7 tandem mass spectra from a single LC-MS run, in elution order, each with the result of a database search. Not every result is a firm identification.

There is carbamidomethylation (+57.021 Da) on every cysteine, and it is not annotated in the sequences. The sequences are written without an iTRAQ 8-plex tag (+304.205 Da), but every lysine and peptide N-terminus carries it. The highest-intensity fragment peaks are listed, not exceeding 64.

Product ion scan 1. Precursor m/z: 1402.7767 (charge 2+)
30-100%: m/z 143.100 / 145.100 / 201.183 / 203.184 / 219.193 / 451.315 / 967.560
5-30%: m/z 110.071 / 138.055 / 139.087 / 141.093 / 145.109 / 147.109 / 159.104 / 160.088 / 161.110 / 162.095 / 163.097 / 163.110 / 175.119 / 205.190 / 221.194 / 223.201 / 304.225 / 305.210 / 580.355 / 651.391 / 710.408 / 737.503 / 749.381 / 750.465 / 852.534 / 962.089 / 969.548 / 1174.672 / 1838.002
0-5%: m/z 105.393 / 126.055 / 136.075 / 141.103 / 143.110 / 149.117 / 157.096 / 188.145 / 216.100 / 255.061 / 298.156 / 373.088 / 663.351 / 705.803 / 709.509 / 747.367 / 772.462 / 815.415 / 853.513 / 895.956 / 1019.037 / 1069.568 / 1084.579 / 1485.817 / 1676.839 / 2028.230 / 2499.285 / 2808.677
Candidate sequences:
#1 KDDPLTNLNTAFDVAEK as its M+1 isotope (confidence 0.65)
#2 KDDPLTNLN[+0.9840]TAFDVAEK (confidence 0.05)
Neutral mass: 2803.539 Da (M+1 peak)
Ions assigned under the best match:
967.560,b3
451.315,y1
852.534,b2
737.503,b1
305.210,cleaved tag
651.391,y3
580.355,y2
750.465,y4
709.509,a1
1019.037,b13-NH3 2+

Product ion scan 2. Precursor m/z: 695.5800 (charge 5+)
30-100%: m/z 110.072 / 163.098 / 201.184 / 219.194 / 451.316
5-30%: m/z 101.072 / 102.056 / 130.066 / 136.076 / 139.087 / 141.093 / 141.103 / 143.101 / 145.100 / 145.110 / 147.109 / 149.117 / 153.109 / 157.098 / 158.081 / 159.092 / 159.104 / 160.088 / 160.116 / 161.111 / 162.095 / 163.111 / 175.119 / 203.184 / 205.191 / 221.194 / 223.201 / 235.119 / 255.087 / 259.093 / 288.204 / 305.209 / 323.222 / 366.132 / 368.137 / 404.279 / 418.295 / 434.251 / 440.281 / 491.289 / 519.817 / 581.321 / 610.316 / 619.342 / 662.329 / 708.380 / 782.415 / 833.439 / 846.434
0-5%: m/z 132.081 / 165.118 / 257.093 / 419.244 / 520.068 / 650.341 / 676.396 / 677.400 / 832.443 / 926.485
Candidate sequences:
#1 EKYQEEFEHFQQELDKK as its M+2 isotope (confidence 0.35)
Neutral mass: 3472.864 Da (M+2 peak)
Ions assigned:
110.072,imm(H)
451.316,y1
136.076,imm(Y)
305.209,cleaved tag
101.072,imm(Q)
846.434,b8 2+
102.056,imm(E)
708.380,b6 2+
434.251,b1
610.316,b9 3+
676.396,y6-NH3 2+

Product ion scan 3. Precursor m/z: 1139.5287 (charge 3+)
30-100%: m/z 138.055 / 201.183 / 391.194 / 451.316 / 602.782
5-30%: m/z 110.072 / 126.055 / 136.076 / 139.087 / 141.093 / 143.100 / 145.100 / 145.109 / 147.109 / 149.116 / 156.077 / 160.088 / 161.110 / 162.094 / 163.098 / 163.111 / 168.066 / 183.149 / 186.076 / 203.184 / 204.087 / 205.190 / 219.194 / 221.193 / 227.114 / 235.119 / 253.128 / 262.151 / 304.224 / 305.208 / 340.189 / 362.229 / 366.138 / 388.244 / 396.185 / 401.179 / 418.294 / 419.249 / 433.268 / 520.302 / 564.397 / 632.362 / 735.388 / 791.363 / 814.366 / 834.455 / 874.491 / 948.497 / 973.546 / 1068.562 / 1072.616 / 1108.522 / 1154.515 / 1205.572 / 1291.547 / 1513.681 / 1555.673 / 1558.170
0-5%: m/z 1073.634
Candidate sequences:
#1 TNTNVNCPIECFMPLDVQADREDSRE as its M+2 isotope (confidence 0.80)
#2 TNTNVNCPIECFMPLDVQ[+0.9840]ADREDSRE as its M+1 isotope (confidence 0.10)
Protein: Fibronectin (FN1, P02751)
Location: 2452-2477
Neutral mass: 3415.564 Da (M+2 peak)
Ions assigned under the best match:
391.194,y3
602.782,y10 2+
396.185,y6 2+
735.388,b4
401.179,int. DRE
520.302,b2
1108.522,b7
791.363,y6
834.455,b5
1205.572,b8
948.497,b6

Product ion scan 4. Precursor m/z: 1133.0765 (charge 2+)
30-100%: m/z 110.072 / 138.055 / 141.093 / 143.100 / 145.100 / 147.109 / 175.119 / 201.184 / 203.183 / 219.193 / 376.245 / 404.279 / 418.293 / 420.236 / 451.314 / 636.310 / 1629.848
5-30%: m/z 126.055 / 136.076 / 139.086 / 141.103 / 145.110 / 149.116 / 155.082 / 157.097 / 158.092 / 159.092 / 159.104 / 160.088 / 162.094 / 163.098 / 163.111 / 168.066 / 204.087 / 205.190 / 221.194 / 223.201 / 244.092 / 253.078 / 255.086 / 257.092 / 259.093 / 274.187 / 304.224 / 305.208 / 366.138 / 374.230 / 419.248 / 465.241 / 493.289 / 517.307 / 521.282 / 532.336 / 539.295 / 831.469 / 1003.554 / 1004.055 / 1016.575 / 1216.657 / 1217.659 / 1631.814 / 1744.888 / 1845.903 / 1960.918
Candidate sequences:
#1 DTN[+0.9840]GENIAESLVAEGLATR (confidence 0.85)
Theoretical neutral mass: 2264.1439 Da
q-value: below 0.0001
Protein: Staphylococcal nuclease domain-containing protein 1 (SND1, Q7KZF4)
Location: 117-135
Neutral mass: 2264.138 Da
Ions assigned:
420.236,b1
636.310,b3
175.119,y1
1629.848,y16
517.307,y5
1016.575,y10
521.282,b2
158.092,y1-NH3
1744.888,y17
1217.659,y12 M+1
1216.657,y12
493.289,a2
1845.903,y18

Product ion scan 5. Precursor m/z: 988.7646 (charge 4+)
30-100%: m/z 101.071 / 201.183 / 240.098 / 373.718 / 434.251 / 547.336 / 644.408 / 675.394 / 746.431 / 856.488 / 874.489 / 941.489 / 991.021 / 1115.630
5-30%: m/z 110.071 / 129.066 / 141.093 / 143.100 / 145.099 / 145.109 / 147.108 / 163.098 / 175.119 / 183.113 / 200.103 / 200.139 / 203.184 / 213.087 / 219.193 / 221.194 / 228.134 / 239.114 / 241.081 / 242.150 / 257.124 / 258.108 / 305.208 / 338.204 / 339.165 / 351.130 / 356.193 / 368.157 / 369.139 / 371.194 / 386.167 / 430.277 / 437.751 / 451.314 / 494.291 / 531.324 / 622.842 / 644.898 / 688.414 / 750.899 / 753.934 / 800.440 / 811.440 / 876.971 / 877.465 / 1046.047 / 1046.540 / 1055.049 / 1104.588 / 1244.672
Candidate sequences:
#1 ELQAQLQEQQVQVEM[+15.9949]DMSKPDLTAALRDI (confidence 0.40)
#2 ELQAQLQEQQVQVEMDM[+15.9949]SKPDLTAALRDI (confidence 0.35)
#3 ELQAQLQEQQVQVEMDMSKP[+15.9949]DLTAALRDI (confidence 0.15)
Protein: Desmin (DES, P17661)
Location: 249-277
Neutral mass: 3951.029 Da
Ions assigned under the best match:
874.489,b5
675.394,b3
434.251,b1
746.431,b4
547.336,b2
101.071,imm(Q)
1115.630,b7
368.157,int. QEQ-H2O
1244.672,b8
386.167,int. QEQ
305.208,cleaved tag
371.194,int. LQE
356.193,int. QQV

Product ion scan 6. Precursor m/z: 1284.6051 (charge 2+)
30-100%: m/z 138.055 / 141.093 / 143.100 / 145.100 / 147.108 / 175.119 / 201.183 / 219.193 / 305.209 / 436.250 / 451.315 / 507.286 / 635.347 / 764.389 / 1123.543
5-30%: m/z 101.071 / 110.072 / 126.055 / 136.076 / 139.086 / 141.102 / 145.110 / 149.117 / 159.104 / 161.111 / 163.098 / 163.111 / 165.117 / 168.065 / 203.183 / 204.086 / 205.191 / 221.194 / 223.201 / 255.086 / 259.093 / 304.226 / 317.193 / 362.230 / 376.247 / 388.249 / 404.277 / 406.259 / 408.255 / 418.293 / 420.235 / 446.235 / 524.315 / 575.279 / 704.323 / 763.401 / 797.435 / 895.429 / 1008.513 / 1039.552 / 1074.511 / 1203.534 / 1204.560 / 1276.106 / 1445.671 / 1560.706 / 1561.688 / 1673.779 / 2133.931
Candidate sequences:
#1 MAQQ[+0.9840]MLDLEEQLEEEEAAR (confidence 0.98)
Theoretical neutral mass: 2567.2038 Da
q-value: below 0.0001
Protein: Myosin-11 (MYH11, P35749)
Location: 948-966
Neutral mass: 2567.196 Da
Ions assigned:
436.250,b1
175.119,y1
507.286,b2
764.389,b4
635.347,b3
1123.543,b7
1445.671,y12
408.255,a1
317.193,y3
895.429,b5
446.235,y4
1008.513,b6
704.323,y6
1074.511,y9
575.279,y5
1203.534,y10
101.071,imm(Q)
1673.779,y14
1560.706,y13
1276.106,precursor-NH3 2+

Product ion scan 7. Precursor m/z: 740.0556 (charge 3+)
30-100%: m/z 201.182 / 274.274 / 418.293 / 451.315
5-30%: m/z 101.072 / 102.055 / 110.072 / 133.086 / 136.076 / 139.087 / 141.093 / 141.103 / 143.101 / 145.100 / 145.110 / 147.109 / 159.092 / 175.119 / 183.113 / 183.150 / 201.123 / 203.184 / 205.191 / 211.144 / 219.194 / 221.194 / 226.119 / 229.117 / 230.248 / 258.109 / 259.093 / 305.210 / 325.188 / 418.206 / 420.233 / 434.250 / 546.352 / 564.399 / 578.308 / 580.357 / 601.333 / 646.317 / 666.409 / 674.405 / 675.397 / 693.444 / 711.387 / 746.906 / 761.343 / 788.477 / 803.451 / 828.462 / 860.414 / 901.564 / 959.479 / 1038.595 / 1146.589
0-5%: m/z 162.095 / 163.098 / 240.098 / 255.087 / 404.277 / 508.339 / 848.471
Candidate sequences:
#1 LQQELDDLVVDLDNQ[+0.9840]R (confidence 0.90)
#2 LQQELDDLVVDLDN[+0.9840]QR (confidence 0.10)
Theoretical neutral mass: 2217.1432 Da
Protein: Myosin-11 (MYH11, P35749)
Location: 1425-1440
Neutral mass: 2217.145 Da
Ions assigned under the best match:
418.293,b1
175.119,y1
803.451,b4
646.317,y5
860.414,y7
1146.589,b7
418.206,y3
305.210,cleaved tag
761.343,y6
102.055,imm(E)
959.479,y8
674.405,b3
101.072,imm(Q)
546.352,b2
258.109,y4-H2O 2+

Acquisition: Derived from Homo sapiens. Conditions of this sample: material: uterosacral ligament connective tissue. The peptides result from digestion with trypsin. The instrument used was Q Exactive.